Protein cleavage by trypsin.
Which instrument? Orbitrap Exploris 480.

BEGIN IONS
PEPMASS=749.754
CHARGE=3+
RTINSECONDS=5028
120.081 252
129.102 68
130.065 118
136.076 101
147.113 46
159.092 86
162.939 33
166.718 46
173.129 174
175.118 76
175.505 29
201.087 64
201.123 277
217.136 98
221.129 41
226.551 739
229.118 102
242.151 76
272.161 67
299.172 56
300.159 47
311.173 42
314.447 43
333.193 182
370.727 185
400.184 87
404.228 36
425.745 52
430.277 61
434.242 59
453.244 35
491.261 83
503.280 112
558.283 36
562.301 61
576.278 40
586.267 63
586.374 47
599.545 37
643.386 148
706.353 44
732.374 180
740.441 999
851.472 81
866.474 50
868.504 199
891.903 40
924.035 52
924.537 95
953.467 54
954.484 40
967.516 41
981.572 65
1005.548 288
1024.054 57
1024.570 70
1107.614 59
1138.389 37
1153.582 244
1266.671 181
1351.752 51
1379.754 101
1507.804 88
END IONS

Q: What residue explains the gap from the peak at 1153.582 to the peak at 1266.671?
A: The spacing of 113.089 matches leucine or isoleucine (L/I), whose residue mass is 113.084.

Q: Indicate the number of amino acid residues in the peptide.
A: The peptide has 22 residues.

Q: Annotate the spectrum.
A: 740.441 y8, 201.123 b2, 1153.582 b11, 868.504 y9, 370.727 y8^2, 1266.671 b12, 173.129 a2, 643.386 y7, 1379.754 b13, 924.537 y18^2+i, 1507.804 b14, 851.472 y9-NH3, 242.151 int LQ, 175.118 y1, 272.161 b3, 981.572 y10, 201.087 int AE, 430.277 y4, 1024.054 y20^2, 299.172 int GVAA, 924.035 y18^2, 1351.752 a13, 586.374 y6, 311.173 int PGGV, 967.516 b9, 453.244 int PGGVAA

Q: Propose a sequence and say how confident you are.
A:
1. SLAEPDRVVGELLQPGGVAALR (99%)

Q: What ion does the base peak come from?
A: For m/z 740.441, the assignment is y8: the last 8 residues (PGGVAALR), charge 1+.

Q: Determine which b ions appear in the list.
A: b2, b3, b9, b11, b12, b13 and b14.

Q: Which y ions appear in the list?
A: y1, y4, y6, y7, y8, y9, y10, y18 and y20.

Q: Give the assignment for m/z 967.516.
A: The peak at m/z 967.516 is b9: the first 9 residues (SLAEPDRVV), charge 1+.